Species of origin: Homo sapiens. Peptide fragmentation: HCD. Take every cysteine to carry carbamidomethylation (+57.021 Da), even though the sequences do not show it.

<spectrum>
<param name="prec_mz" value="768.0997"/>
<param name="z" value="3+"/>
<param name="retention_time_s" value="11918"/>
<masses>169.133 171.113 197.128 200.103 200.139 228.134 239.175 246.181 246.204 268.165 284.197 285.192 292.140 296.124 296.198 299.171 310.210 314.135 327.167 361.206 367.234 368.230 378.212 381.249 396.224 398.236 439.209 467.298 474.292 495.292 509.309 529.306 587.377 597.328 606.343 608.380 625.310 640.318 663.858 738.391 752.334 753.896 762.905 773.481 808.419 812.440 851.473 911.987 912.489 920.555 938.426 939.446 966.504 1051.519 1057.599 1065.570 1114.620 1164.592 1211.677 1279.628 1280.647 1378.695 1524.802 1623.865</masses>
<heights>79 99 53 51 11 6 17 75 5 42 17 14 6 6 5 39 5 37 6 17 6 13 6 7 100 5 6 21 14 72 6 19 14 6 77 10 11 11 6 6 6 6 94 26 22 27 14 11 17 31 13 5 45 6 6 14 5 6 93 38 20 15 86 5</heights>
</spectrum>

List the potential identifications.
* VALPVAQVPTDPGHFSVLLDVK (confidence 99%)

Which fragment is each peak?
y2 at 246.181; y3 at 361.206; y4 at 474.292; y5 at 587.377; y7 at 773.481; y9 at 1057.599; y9^2 at 529.306; y10 at 1114.620; y11 at 1211.677; y11^2 at 606.343; y12^2 at 663.858; y14 at 1524.802; y14^2 at 762.905; y15 at 1623.865; y15^2 at 812.440; y17^2 at 911.987; b2 at 171.113; b3 at 284.197; b4 at 381.249; y14-18^2 at 753.896; internal-PV-28 at 169.133; internal-PV at 197.128; internal-AQ at 200.103; internal-QV-28 at 200.139; internal-QV at 228.134; internal-PVA at 268.165; internal-PGH at 292.140; internal-PTD-18 at 296.124; internal-VAQ at 299.171; internal-LPV at 310.210; internal-PTD at 314.135; internal-PVAQ at 396.224; internal-VAQV at 398.236; internal-PGHF at 439.209; internal-PVAQV at 495.292; internal-PGHFSV at 625.310; y17^2+i at 912.489

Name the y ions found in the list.
y2, y3, y4, y5, y7, y9, y10, y11, y12, y14, y15 and y17.

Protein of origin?
Heat shock protein beta-6 (HSPB6, O14558), residues 60 to 81.

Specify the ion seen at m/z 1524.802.
The ion y14 accounts for m/z 1524.802: the last 14 residues (PTDPGHFSVLLDVK), charge 1+.

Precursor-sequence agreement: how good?
The calculated m/z is 768.0984, so the error is +1.7 ppm.